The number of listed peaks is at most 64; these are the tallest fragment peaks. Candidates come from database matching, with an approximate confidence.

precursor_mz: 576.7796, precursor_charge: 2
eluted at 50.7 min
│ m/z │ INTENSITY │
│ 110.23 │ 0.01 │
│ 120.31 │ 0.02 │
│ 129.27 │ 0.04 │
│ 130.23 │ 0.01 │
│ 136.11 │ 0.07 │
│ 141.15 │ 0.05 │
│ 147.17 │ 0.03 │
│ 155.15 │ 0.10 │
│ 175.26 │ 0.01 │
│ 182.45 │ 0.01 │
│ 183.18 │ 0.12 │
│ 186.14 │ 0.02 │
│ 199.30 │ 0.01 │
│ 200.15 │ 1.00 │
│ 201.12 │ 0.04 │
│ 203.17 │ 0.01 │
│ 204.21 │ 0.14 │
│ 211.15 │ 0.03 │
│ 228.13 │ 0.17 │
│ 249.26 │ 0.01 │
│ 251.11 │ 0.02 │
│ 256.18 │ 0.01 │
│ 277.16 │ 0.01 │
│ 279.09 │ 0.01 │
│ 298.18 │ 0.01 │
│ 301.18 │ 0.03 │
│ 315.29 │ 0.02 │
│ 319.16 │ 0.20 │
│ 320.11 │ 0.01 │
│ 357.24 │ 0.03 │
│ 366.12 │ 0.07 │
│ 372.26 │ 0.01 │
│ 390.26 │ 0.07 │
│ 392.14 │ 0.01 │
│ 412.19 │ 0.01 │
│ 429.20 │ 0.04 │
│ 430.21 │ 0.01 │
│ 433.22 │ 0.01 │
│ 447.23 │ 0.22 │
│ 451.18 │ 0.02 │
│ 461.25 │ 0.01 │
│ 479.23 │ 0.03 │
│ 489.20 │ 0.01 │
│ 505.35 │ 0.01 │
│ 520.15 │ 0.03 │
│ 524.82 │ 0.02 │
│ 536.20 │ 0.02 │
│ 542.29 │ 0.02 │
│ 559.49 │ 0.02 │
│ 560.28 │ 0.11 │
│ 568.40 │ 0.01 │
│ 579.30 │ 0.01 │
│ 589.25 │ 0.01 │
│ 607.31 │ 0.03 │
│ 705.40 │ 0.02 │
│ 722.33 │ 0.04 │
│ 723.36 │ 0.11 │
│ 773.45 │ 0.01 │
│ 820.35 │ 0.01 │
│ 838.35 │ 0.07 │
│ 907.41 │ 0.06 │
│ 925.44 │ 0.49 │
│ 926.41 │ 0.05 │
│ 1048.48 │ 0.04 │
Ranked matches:
* NISDYLGAN(+0.98)GK | 99%
Modified residues: deamidation on N9 | Elemental formula: C49H77N13O19 | Monoisotopic mass: 1151.5459 Da | Error: -1.1 ppm | Bonds covered: 9 of 10 | Measured neutral mass: 1151.545 Da | Stretches of unproven order: N1-I2
Peaks accounted for:
imm Y	136.11
y1	147.17
a2	200.15
y2	204.21
b2-NH3	211.15
b2	228.13
y3-H2O	301.18
y3	319.16
y4	390.26
y5-H2O	429.20
y5	447.23
y6	560.28
y7-H2O	705.40
y7	723.36
y8	838.35
y9-H2O	907.41
y9	925.44
y9 isotope	926.41

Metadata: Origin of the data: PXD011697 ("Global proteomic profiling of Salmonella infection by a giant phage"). Sample from Salmonella phage SPN3US. Sample details: material: cells; medium: M9CA medium with glucose. Proteolytic enzyme: trypsin. Acquisition instrument: Orbitrap Fusion Lumos. The fragment scans are low resolution (about ±0.5 m/z).